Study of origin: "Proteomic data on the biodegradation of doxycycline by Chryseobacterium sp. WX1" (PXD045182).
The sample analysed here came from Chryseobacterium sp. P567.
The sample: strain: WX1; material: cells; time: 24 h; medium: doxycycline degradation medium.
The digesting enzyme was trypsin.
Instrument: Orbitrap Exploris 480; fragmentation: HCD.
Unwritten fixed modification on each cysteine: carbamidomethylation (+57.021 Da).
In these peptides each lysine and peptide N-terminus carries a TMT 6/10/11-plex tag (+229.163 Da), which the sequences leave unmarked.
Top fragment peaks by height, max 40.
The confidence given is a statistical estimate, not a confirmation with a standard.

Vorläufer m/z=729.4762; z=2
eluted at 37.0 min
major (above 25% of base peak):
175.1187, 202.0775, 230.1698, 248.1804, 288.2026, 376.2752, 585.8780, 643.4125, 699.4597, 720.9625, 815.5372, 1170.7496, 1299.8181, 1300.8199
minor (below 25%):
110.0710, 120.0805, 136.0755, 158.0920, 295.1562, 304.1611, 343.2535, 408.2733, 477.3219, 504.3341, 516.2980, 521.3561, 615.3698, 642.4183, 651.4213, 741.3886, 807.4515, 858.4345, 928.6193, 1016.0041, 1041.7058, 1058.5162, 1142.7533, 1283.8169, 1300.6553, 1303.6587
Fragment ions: 175.1187 = y1+, 288.2026 = y2+, 643.4125 = y5+, 343.2535 = b1+, 815.5372 = b3+, 928.6193 = b4+, 1041.7058 = b5+, 521.3561 = b5++, 1170.7496 = b6+, 585.8780 = b6++, 642.4183 = b7++, 158.0920 = y1-NH3+, 1142.7533 = a6+, 720.9625 = prec-NH3++, 699.4597 = internal-KDIL, 230.1698 = cleaved tag
Candidate: LKDILELR
Conf.: 60%
Next best: LKDLLELR [35%]
The sequence fits with Ile and with Leu.
Measured neutral mass: 1456.938 Da